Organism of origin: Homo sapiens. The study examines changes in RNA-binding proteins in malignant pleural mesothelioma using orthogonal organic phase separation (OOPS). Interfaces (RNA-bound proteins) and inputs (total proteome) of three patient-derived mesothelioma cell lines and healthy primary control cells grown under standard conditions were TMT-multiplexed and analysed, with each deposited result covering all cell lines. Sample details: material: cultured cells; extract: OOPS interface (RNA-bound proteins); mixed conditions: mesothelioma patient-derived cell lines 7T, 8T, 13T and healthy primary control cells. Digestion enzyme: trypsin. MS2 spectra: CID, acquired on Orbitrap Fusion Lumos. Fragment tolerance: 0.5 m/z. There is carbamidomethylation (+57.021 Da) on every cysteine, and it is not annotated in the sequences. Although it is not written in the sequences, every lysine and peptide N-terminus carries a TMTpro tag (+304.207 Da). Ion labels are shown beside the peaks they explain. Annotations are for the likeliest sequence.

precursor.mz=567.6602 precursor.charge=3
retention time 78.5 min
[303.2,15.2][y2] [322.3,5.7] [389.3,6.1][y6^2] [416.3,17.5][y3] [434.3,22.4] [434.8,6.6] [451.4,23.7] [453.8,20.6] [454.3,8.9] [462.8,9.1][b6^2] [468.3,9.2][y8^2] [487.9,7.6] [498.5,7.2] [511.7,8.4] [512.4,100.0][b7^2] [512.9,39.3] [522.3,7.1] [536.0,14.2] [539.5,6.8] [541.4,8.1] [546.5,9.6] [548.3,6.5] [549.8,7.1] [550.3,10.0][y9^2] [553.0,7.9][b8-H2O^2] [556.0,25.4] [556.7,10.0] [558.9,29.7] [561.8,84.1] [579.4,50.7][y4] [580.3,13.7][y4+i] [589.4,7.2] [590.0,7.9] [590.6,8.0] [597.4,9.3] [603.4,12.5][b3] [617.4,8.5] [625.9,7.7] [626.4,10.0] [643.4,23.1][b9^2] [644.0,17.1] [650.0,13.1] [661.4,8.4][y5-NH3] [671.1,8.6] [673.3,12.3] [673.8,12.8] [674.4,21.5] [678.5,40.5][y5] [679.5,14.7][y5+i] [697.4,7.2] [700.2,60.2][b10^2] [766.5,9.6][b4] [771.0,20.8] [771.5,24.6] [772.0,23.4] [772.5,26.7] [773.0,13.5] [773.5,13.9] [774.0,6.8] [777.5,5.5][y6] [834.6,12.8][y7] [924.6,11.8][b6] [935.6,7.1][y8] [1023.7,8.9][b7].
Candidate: LNAYTGVVYLQR, probability 99%
Share of listed intensity explained: 42%; Backbone bonds with an ion: 8 of 11; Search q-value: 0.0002; Precursor neutral mass: 1699.959 Da; Order not fixed by the main ion series: L1-A3, Q11-R12